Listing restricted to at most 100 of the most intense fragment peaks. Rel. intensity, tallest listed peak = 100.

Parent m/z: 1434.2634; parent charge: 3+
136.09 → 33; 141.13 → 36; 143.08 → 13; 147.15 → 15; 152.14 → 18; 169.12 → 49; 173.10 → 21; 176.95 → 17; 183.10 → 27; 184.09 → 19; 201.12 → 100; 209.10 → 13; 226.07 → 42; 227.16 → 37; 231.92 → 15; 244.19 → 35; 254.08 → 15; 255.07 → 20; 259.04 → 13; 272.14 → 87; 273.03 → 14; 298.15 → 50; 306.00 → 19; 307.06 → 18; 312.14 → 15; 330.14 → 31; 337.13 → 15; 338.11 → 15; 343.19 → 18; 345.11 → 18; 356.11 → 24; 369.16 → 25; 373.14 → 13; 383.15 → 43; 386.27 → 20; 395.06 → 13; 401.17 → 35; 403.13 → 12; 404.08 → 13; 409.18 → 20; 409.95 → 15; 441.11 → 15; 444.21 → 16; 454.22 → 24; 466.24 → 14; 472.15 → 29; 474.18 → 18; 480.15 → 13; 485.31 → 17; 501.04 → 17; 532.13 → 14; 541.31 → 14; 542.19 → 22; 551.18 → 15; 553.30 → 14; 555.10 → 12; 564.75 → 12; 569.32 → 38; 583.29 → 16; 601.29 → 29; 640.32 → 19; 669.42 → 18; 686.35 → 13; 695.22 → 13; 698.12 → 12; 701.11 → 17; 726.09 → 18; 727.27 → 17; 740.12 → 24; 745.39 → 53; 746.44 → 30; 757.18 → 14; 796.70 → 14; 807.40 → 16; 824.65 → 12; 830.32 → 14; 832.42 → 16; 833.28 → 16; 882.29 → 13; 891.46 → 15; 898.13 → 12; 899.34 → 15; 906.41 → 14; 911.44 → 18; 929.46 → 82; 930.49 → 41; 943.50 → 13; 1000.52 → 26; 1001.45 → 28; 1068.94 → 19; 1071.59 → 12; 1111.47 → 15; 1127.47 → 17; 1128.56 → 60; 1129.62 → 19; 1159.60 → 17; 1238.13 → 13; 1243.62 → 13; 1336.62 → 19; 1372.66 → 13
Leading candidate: no reliable match
Precursor neutral mass: 4299.768 Da

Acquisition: Biological source: Mus musculus. Note that the instrument was Orbitrap Fusion Lumos. Fragments were measured at unit resolution, so match them within 0.5 m/z.